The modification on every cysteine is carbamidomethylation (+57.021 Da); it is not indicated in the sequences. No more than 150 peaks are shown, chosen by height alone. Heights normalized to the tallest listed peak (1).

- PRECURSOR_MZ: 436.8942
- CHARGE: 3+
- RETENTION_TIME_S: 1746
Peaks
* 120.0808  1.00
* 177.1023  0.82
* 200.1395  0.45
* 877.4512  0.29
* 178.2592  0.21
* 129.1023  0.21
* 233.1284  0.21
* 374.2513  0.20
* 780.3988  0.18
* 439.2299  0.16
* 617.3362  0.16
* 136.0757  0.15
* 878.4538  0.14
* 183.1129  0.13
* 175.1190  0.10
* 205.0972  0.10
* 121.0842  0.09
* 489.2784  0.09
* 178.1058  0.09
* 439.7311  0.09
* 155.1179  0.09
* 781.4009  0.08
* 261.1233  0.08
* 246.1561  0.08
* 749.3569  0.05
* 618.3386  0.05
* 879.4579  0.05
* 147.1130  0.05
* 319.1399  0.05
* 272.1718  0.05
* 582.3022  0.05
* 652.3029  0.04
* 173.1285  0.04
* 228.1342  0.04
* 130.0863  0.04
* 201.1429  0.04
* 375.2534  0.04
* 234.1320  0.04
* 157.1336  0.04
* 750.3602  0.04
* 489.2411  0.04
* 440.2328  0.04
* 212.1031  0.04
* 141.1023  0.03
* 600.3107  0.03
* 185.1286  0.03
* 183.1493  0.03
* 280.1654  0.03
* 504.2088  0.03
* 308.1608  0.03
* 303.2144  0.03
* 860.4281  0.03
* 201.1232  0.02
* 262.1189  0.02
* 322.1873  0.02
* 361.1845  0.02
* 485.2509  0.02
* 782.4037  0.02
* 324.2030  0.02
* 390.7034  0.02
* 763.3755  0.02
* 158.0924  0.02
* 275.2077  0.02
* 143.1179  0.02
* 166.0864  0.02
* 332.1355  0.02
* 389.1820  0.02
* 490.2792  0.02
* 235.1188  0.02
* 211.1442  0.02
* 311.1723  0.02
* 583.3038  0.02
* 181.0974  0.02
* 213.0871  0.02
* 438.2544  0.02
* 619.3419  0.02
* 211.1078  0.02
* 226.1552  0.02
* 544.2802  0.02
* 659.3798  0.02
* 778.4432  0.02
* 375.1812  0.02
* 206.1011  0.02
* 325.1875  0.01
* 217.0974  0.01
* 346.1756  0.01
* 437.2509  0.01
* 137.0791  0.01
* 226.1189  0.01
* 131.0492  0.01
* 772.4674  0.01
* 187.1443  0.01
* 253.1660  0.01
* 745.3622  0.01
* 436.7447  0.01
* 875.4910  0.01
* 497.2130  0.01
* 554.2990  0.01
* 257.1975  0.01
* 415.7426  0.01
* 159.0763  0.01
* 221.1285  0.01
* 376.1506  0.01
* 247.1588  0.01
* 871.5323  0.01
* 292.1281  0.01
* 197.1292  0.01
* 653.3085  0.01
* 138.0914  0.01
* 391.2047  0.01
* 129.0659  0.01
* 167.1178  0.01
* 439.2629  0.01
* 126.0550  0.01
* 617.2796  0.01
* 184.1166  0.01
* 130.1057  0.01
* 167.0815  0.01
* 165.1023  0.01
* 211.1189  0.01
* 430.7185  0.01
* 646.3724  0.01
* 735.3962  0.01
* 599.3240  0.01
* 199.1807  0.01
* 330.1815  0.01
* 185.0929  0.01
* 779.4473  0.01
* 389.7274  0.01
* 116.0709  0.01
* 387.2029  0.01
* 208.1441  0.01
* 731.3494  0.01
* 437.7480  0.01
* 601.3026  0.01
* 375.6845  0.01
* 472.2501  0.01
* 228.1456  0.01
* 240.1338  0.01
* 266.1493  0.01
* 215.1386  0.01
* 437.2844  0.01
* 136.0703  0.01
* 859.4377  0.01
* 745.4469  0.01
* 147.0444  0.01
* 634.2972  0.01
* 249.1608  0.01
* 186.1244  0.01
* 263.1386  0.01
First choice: GFNLPYQDARK, 99%
Modifications: none | Elemental formula: C59H89N17O17 | Calculated mass: 1307.6622 Da | Error: -1.1 ppm | Intensity explained: 72% | Cleavages seen: 9 of 10 | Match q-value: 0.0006 | Source protein: ATP-binding cassette sub-family F member 1 (ABCF1, Q8NE71) | Position in protein: 714-724 | Order not fixed by the main ion series: G1-F2
Fragment matches: 120.0808: F immonium, 177.1023: a2, 200.1395: internal-NL-CO, 877.4512: y7, 129.1023: y1-H2O, 233.1284: internal-PY-CO, 374.2513: y3, 780.3988: y6, 439.2299: y7++, 617.3362: y5, 136.0757: Y immonium, 878.4538: y7 iso1, 205.0972: b2, 121.0842: F immonium iso1, 489.2784: y4, 178.1058: a2 iso1, 439.7311: y7++ iso1, 781.4009: y6 iso1, 261.1233: internal-PY, 618.3386: y5 iso1, 879.4579: y7 iso2, 147.1130: y1, 319.1399: b3, 228.1342: internal-NL, 130.0863: y1-NH3, 201.1429: internal-NL-CO iso1, 375.2534: y3 iso1, 234.1320: internal-PY-CO iso1, 440.2328: y7++ iso2, 600.3107: y5-NH3, 183.1493: internal-LP-CO, 504.2088: internal-PYQD, 303.2144: y2, 860.4281: y7-NH3, 262.1189: internal-FN, 782.4037: y6 iso2, 390.7034: y6++, 763.3755: y6-NH3, 389.1820: internal-PYQ, 490.2792: y4 iso1, 211.1442: internal-LP, 619.3419: y5 iso2, 544.2802: y9-NH3++, 206.1011: b2 iso1, 325.1875: internal-NLP, 137.0791: Y immonium iso1, 292.1281: internal-YQ, 391.2047: y6++ iso1, 130.1057: y1-H2O iso1, 430.7185: y7-NH3++, 599.3240: y5-H2O, 731.3494: internal-PYQDAR, 472.2501: y4-NH3, 228.1456: internal-AR, 859.4377: y7-H2O

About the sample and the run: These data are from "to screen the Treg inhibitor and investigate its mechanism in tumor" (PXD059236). The sample analysed here came from Homo sapiens. Conditions of this sample: strain: HEK293T expressing RUNX1-Clu-Myc; genotype: overexpression of RUNX1-Clu-Myc; treatment: MG132 then Lanatoside C; dose: MG132 5 µM; time: MG132 1 h, then Lanatoside C 6 h. Proteolysis: trypsin. Fragmentation: HCD; instrument: Orbitrap Fusion Lumos.